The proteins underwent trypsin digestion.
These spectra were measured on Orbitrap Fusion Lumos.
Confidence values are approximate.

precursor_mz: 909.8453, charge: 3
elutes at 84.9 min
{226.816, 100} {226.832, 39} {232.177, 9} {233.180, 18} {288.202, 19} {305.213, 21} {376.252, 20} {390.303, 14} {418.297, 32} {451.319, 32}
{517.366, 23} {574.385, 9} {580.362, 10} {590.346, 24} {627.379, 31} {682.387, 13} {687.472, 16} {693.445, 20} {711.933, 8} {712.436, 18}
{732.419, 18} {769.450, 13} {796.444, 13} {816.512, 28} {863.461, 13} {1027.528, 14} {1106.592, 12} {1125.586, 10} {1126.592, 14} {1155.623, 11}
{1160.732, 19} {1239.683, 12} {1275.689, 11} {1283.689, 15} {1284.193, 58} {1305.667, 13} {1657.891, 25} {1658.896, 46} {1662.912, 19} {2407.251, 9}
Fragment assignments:
ion	m/z
y2	288.202
y5	627.379
y7	1160.732
y9++	711.933
y10++	769.450
y18++	1155.623
b1	418.297
b2	517.366
b3	574.385
b4	687.472
b5	816.512
b10	1305.667
a1	390.303
cleaved tag	305.213
Proposed peptides:
#1 [+304.2071]-IVGLEMGADDYVTK[+304.2071]PLELR, probability 99%
Molecular formula: C110[13C]14H205N25[15N]4O36S; Matched intensity: 30%; Bonds covered: 10 of 18; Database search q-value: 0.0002; Neutral mass: 2726.514 Da; Order taken from the database: M6-D9, Y11-V12, T13-K14, P15-E17, L18-R19